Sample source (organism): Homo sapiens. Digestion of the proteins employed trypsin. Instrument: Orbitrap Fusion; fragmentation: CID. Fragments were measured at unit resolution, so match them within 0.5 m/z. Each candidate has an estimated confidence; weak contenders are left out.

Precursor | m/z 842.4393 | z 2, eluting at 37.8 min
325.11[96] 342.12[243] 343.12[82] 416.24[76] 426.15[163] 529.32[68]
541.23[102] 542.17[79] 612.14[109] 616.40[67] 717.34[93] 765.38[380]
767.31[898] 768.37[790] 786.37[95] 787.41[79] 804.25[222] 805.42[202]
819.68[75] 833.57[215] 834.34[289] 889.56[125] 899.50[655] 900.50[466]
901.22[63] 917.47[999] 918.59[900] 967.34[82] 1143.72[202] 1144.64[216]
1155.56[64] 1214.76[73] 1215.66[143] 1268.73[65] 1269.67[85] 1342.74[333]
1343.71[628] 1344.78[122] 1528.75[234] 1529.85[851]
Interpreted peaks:
y2+ +WH 342.12
y4+ +AQ 541.23
y6+ +PE 767.31
y8+ +SI 967.34
y10+ +ST 1155.56
y11+ +L 1268.73
b1+ +(+229.16)-W 416.24
b2+ +L 529.32
b3+ +S 616.40
b4+ +T 717.34
b5+ +S 804.25
b6+ +I 917.47
b8+ +PE 1143.72
b9+ +A 1214.76
b10+ +Q 1342.74
b11+ +W 1528.75
y2-NH3+ 325.11
b5-H2O+ 786.37
b6-H2O+ 899.50
a6+ 889.56
prec-H2O++ 833.57
prec-NH3++ 834.34
b6-H2O+ 13C 900.50
Best candidate: (+229.16)-WLSTSIPEAQWH (very high)
Chemical formula: C76[13C]4H115N18[15N]O21; Share of listed intensity explained: 54%; Protein: Fatty acid synthase (FASN, P49327); Protein positions: 712-723; Taxon: Homo sapiens; Peptide ends: one end was not made by the enzyme